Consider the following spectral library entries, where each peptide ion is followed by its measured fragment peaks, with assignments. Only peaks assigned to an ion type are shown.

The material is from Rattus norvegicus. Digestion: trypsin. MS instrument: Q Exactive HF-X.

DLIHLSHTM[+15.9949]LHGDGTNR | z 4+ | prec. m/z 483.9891
201.120 1000 [a2] / 225.100 96 [int(SH)] /
229.120 164 [b2] / 251.150 408 [int(IH)] /
272.140 45 [y2-NH3] / 289.160 47 [y2] /
320.170 45 [int(HLS-H2O)] / 338.180 55 [int(HLS)] /
369.670 49 [y7-H2O++] / 378.670 212 [y7++] /
390.210 34 [y3] / 418.860 51 [y11+++] /
447.230 396 [y4] / 479.270 45 [b4] /
527.260 46 [y10-CH4SO++] / 531.250 163 [y14+++] /
559.260 55 [y10++] / 562.260 78 [y5] /
568.950 36 [y15+++] / 580.300 31 [b10-H2O++] /
619.280 435 [y6] / 627.790 71 [y11++] /
671.310 84 [y12++] / 695.850 83 [y13-CH4SO++] /
727.850 62 [y13++] / 756.330 163 [y7] /
869.410 54 [y8] / 952.460 55 [y9-CH4SO]
Probability correct: 99%

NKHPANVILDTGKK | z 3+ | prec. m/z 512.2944
214.120 56 [int(NV)] / 226.120 135 [b2-NH3] /
229.120 50 [int(LD)] / 235.120 62 [int(HP)] /
275.210 83 [y2] / 283.140 154 [int(PAN)] /
287.170 122 [int(TGK)] / 323.160 66 [b6-NH3++] /
331.670 226 [b6++] / 332.230 125 [y3] /
362.190 222 [b3-H2O] / 372.690 119 [b7-NH3++] /
380.200 194 [b3] / 381.200 279 [b7++] /
382.210 82 [int(PANV)] / 433.280 502 [y4] /
437.750 88 [b8++] / 548.300 529 [b5] /
645.310 64 [b6-NH3] / 661.390 1000 [y6] /
743.390 148 [b7-H2O] / 744.380 174 [b7-NH3] /
761.410 319 [b7] / 774.470 400 [y7] /
874.490 72 [b8] / 987.580 74 [b9]
Probability correct: 99%

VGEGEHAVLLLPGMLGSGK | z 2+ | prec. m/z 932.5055
213.160 20 [int(VL)] / 267.110 22 [int(EH)] /
286.120 90 [int(PGM)] / 291.170 145 [y3] /
308.170 54 [int(HAV)] / 324.130 37 [int(GEH)] /
330.180 45 [y4-H2O] / 348.190 347 [y4] /
395.170 36 [int(GEHA)] / 397.280 33 [int(AVLL)] /
443.260 20 [y5-H2O] / 456.230 41 [int(PGMLG)] /
461.270 235 [y5] / 543.260 37 [int(PGMLGS)] /
581.270 150 [a6] / 591.250 30 [b6-H2O] /
592.320 65 [y6] / 609.260 200 [b6] /
649.330 78 [y7] / 662.290 54 [b7-H2O] /
680.300 494 [b7] / 696.900 70 [y14++] /
728.380 93 [y8-H2O] / 746.390 1000 [y8] /
751.370 95 [a8] / 761.360 35 [b8-H2O] /
779.370 404 [b8] / 841.450 28 [y9-H2O] /
854.450 20 [y17++] / 859.470 269 [y9] /
874.450 20 [b9-H2O] / 892.450 341 [b9] /
923.500 41 [precursor-H2O++] / 972.550 134 [y10] /
977.540 45 [a10] / 987.520 19 [b10-H2O] /
1005.540 341 [b10] / 1085.640 192 [y11] /
1090.620 26 [a11] / 1100.610 23 [b11-H2O] /
1118.620 293 [b11] / 1184.710 155 [y12] /
1255.750 98 [y13] / 1272.690 32 [b13] /
1392.780 24 [y14]
Probability correct: 99%